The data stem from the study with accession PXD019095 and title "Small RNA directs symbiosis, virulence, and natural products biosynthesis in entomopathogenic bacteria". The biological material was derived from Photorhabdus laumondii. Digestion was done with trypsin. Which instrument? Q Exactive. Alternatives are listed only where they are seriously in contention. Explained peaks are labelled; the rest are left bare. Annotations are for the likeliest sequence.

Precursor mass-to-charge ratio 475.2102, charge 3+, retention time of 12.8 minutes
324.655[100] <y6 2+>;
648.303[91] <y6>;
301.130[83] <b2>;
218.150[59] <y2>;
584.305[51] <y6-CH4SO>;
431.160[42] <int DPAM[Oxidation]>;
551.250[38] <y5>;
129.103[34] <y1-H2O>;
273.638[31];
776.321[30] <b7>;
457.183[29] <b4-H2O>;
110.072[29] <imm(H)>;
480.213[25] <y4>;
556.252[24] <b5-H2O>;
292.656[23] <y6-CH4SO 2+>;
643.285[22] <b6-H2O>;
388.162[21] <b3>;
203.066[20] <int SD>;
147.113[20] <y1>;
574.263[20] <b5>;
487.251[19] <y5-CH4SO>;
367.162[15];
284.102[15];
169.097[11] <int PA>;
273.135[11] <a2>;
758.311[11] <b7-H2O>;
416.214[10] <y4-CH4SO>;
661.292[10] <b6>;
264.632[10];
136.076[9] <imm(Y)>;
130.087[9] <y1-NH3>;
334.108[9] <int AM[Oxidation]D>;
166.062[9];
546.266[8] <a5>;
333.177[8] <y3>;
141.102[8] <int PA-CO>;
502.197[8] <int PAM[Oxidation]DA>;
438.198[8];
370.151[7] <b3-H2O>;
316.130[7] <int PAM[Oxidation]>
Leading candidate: YHSSVSDPAM[Oxidation]DAK, 0.99
Chemical formula: C59H90N16O23S
Calculated monoisotopic mass: 1422.6085 Da
Precursor error: +0.2 ppm
Intensity explained: 91%
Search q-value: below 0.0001
From protein: 2-oxoglutarate dehydrogenase E1 component (sucA, A0A6L9JM94)
Location: 76-88
Measured neutral mass: 1422.609 Da
Residues the ladder does not order: Y1-H2, S4-V5